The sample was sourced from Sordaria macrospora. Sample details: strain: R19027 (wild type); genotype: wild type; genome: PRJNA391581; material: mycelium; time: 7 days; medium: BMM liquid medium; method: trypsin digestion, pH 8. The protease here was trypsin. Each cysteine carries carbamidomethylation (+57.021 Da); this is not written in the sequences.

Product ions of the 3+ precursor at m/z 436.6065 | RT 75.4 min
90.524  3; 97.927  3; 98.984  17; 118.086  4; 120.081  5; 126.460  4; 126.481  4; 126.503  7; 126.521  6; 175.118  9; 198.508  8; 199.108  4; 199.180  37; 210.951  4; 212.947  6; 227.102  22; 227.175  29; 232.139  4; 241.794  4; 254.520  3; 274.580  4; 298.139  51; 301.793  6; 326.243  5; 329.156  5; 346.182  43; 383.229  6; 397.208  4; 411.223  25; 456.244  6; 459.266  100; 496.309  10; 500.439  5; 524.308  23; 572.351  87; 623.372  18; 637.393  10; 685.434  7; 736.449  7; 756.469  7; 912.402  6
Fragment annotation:
- 175.12: y1
- 232.14: y2
- 346.18: y3
- 459.27: y4
- 572.35: y5
- 685.43: y6
- 756.47: y7
- 227.18: b2
- 326.24: b3
- 623.37: b6
- 736.45: b7
- 329.16: y3-NH3
- 199.18: a2
- 199.11: int PE-CO
- 227.10: int PE
- 298.14: int PEA
- 397.21: int VPEA
- 411.22: int PEAI
- 524.31: int PEAII
- 637.39: int PEAIIL
Proposed peptides: {"LLVPEAIILNGR": 0.99}
Chemical formula: C60H106N16O16; Theoretical neutral mass: 1306.7973 Da; Mass error: +0.3 ppm; Intensity explained: 80%; Bonds covered: 9 of 11; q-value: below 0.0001; From protein: CNH domain-containing protein (SMACR_04462, A0A8S9A021); Organism: Sordaria macrospora